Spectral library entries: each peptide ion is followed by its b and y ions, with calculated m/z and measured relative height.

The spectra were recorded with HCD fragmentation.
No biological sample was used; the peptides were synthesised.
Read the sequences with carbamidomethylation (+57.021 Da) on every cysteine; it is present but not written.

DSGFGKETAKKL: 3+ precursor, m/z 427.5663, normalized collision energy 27
```text
{132.102, 3.0} y1
{203.066, 19.0} b2
{260.088, 2.0} b3
{260.197, 8.0} y2
{280.692, 6.0} y5²⁺
{345.213, 1.0} y6²⁺
{361.161, 1.0} b7²⁺
{388.292, 3.0} y3
{407.156, 1.0} b4
{409.261, 3.0} y7²⁺
{437.771, 30.0} y8²⁺
{459.329, 4.0} y4
{511.306, 25.0} y9²⁺
{539.816, 100.0} y10²⁺
{560.377, 4.0} y5
{575.299, 7.0} b11²⁺
{583.332, 24.0} y11²⁺
{689.419, 3.0} y6
{721.315, 2.0} b7
```

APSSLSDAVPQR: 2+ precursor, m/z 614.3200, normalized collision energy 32
```text
{169.097, 29.0} b2
{175.119, 10.0} y1
{256.129, 13.0} b3
{303.178, 2.0} y2
{343.161, 12.0} b4
{400.230, 84.0} y3
{456.245, 7.0} b5
{499.299, 16.0} y4
{570.336, 45.0} y5
{578.801, 38.0} y11²⁺
{658.304, 6.0} b7
{685.363, 31.0} y6
{729.341, 4.0} b8
{772.395, 100.0} y7
{828.410, 4.0} b9
{885.479, 25.0} y8
{972.511, 32.0} y9
{1059.543, 55.0} y10
{1156.596, 3.0} y11
```

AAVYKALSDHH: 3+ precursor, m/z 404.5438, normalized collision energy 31
```text
{143.081, 57.0} b2
{156.077, 96.0} y1
{242.150, 10.0} b3
{293.136, 38.0} y2
{404.209, 64.0} y7²⁺
{408.163, 13.0} y3
{485.741, 59.0} y8²⁺
{495.195, 33.0} y4
{535.275, 31.0} y9²⁺
{570.793, 23.0} y10²⁺
{604.345, 9.0} b6
{608.279, 40.0} y5
{679.316, 100.0} y6
{807.411, 34.0} y7
{970.474, 11.0} y8
```

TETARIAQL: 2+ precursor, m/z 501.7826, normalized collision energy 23
```text
{132.102, 12.0} y1
{231.098, 70.0} b2
{260.160, 13.0} y2
{331.198, 5.0} y3
{332.145, 6.0} b3
{372.206, 5.0} b7²⁺
{386.737, 2.0} y7²⁺
{436.235, 33.0} b8²⁺
{444.282, 2.0} y4
{451.259, 1.0} y8²⁺
{559.283, 8.0} b5
{600.383, 5.0} y5
{671.420, 15.0} y6
{672.367, 10.0} b6
{743.405, 34.0} b7
{772.468, 100.0} y7
{871.463, 21.0} b8
{901.510, 3.0} y8
```